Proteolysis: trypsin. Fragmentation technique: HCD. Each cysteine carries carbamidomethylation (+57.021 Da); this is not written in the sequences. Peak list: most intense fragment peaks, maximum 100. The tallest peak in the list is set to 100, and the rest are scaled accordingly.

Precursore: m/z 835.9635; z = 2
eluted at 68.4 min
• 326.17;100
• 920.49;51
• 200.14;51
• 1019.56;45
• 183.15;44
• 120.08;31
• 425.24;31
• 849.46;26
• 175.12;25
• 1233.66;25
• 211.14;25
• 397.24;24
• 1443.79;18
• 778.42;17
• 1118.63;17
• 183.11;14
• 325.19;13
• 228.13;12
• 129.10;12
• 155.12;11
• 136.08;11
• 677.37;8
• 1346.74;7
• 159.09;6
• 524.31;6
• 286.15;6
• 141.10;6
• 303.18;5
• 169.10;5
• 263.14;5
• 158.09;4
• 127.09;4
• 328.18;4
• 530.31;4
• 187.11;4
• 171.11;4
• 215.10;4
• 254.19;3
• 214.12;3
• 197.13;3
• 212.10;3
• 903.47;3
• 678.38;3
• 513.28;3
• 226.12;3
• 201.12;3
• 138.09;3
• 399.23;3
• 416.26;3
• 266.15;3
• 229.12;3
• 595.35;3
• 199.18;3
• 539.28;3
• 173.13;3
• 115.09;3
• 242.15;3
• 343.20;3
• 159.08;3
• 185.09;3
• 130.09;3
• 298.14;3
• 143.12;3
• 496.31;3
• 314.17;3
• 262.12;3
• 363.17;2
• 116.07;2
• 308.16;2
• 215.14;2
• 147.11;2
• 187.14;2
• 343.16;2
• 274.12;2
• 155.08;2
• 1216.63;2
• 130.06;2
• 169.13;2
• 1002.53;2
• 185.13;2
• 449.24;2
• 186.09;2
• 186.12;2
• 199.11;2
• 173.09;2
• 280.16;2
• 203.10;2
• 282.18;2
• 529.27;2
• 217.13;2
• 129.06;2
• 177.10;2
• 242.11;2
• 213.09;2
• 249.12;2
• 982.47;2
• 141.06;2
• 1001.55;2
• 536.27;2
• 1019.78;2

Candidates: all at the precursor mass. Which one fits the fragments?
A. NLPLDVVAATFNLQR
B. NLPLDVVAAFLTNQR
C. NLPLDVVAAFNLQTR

A, that is, NLPLDVVAATFNLQR. b and y ion matches: 15 for A, 13 for B and 12 for C.

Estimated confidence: 99%
Assignments:
mz,ion
120.08,immonium F
143.12,internal VA-CO
155.08,internal AT-H2O
158.09,y1-NH3
171.11,internal VA
173.09,internal AT
175.12,y1
183.15,internal LP-CO
187.11,internal DV-CO
200.14,a2
201.12,internal LD-CO
211.14,internal LP
215.10,internal DV
228.13,b2
229.12,internal LD
242.15,internal LQ
249.12,internal TF
262.12,internal FN
286.15,y2-NH3
303.18,y2
308.16,b3-NH3
314.17,internal DVV
325.19,b3
326.17,internal PLD
343.20,internal VAAT
363.17,internal TFN
399.23,y3-NH3
416.26,y3
425.24,internal PLDV
513.28,y4-NH3
524.31,internal PLDVV
530.31,y4
536.27,b5-NH3
677.37,y5
778.42,y6
849.46,y7
903.47,y8-NH3
920.49,y8
1001.55,y9-H2O
1002.53,y9-NH3
1019.56,y9
1118.63,y10
1216.63,y11-NH3
1233.66,y11
1346.74,y12
1443.79,y13